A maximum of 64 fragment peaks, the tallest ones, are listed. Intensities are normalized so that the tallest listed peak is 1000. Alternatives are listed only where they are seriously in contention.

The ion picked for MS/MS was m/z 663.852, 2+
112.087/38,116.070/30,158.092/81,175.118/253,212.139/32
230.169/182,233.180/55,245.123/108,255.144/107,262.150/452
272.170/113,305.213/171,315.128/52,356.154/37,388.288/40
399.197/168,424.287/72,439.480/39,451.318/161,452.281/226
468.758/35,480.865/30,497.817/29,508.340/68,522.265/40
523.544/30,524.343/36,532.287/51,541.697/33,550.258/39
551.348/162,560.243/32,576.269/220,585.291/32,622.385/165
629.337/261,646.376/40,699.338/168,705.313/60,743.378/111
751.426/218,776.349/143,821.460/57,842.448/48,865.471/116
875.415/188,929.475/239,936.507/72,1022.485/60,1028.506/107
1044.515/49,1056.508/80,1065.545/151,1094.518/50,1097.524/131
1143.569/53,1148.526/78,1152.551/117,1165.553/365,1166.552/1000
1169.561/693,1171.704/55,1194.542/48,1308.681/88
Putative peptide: [TMTpro]-FVAENAESR
Certainty: almost certain, 99%
Chemical formula: C51[13C]7H92N14[15N]2O19
Bond coverage: 8 of 8
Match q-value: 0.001
Taxon: Mus musculus
Observed mass: 1325.689 Da
Stretches of unproven order: none
Ion assignments: 112.087 immonium R-NH3; 158.092 y1-NH3; 175.118 y1; 245.123 y2-NH3; 262.150 y2; 305.213 whole tag; 315.128 int(AEN); 424.287 a1; 452.281 b1; 551.348 b2; 576.269 y5; 622.385 b3; 705.313 y6; 751.426 b4; 776.349 y7; 865.471 b5; 875.415 y8; 936.507 b6; 1065.545 b7

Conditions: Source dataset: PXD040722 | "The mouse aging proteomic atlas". Origin (species): Mus musculus. The sample: strain: C57BL/6J; genotype: wild type; mixed in run: ages 6, 15, 24 and 30 months. Protease: trypsin. Instrument of acquisition: Orbitrap Fusion Lumos.